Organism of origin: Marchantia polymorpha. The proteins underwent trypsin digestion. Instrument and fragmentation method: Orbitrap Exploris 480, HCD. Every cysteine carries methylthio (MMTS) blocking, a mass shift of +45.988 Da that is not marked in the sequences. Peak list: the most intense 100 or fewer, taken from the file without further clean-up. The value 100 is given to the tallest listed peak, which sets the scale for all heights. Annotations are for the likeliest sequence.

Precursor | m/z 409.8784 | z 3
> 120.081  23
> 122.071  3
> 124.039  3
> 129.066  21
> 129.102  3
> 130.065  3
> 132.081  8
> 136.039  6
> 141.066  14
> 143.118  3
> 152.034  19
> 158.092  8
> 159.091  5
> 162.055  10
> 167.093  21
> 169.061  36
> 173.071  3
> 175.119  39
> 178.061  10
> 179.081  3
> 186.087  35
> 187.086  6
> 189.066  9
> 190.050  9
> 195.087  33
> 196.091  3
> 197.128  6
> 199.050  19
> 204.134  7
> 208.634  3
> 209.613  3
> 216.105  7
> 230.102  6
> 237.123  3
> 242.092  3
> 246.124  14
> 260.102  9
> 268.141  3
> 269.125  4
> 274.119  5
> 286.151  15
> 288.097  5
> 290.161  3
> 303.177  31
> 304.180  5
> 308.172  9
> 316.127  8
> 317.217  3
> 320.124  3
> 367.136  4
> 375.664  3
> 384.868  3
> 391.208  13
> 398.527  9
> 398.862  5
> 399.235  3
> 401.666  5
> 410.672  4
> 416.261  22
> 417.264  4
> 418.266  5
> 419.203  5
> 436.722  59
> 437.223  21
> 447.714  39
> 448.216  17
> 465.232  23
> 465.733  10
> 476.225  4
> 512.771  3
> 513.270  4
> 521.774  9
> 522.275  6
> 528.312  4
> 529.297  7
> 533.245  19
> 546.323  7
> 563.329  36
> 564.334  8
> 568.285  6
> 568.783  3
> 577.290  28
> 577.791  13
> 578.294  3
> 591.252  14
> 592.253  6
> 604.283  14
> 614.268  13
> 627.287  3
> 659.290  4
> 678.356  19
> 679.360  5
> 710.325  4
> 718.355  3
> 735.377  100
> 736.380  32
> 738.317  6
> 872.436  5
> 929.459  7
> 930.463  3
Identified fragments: y1 at 175.119; y2 at 303.177; y3 at 416.261; y3++ at 208.634; y4 at 563.329; y5 at 678.356; y6 at 735.377; y7 at 872.436; y7++ at 436.722; y8 at 929.459; y8++ at 465.232; y9++ at 521.774; b2 at 186.087; y2-NH3 at 286.151; y3-NH3 at 399.235; y6-NH3 at 718.355; y9-H2O++ at 512.771; y10-NH3++ at 577.290; b2-NH3 at 169.061; b5-NH3 at 476.225; b6-NH3 at 533.245; a2 at 158.092; internal GH-CO at 167.093; internal GH at 195.087; internal LGH at 308.172; internal GDF at 320.124; internal GHGD at 367.136; F immonium at 120.081; internal GH iso1 at 196.091; y2 iso1 at 304.180; y3 iso1 at 417.264; y7++ iso1 at 437.223; y8++ iso1 at 465.733; y9-H2O++ iso1 at 513.270; y9++ iso1 at 522.275; y4 iso1 at 564.334; y10-NH3++ iso1 at 577.791; y10-NH3++ iso2 at 578.294; y5 iso1 at 679.360; y6 iso1 at 736.380; y8 iso1 at 930.463
Candidates:
1. GQLGHGDFLQR: 0.99
PTMs: none | Formula: C53H82N18O16 | Monoisotopic mass: 1226.6156 Da | Precursor error: -1.8 ppm | Explained intensity: 62% | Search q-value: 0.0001 | Precursor neutral mass: 1226.613 Da